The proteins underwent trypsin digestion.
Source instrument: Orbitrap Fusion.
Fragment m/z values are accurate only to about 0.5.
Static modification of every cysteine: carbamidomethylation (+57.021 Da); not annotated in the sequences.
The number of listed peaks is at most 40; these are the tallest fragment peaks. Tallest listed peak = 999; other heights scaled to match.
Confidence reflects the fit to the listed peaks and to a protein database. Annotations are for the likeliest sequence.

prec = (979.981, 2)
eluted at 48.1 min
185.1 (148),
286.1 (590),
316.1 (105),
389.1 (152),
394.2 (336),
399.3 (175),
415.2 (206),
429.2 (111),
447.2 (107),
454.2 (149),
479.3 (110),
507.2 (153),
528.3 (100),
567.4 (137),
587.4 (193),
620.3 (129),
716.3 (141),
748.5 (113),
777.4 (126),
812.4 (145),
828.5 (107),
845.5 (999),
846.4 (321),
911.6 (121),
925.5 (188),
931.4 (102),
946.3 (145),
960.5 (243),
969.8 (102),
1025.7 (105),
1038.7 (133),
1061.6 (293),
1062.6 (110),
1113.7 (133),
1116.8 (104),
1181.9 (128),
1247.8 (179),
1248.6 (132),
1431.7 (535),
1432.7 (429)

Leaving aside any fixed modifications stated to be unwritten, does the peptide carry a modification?
None.

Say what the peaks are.
b3 (286.1), y3 (394.2), b4 (399.3), y4 (507.2), b5 (528.3), y5 (620.3), y12^2 (716.3), y6 (748.5), y7-NH3 or y14-H2O^2 (828.5), y7 (845.5), y7+i (846.4), y8 (960.5), y9 (1061.6), y9+i (1062.6), y10 (1247.8), y10+i (1248.6), y12 (1431.7), y12+i (1432.7)

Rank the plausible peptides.
ADVIEPSWTDPQLICSK, probability 99%

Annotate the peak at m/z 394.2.
m/z 394.2 is labelled y3, which refers to the last 3 residues (CSK), charge 1+.

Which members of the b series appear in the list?
b3, b4 and b5.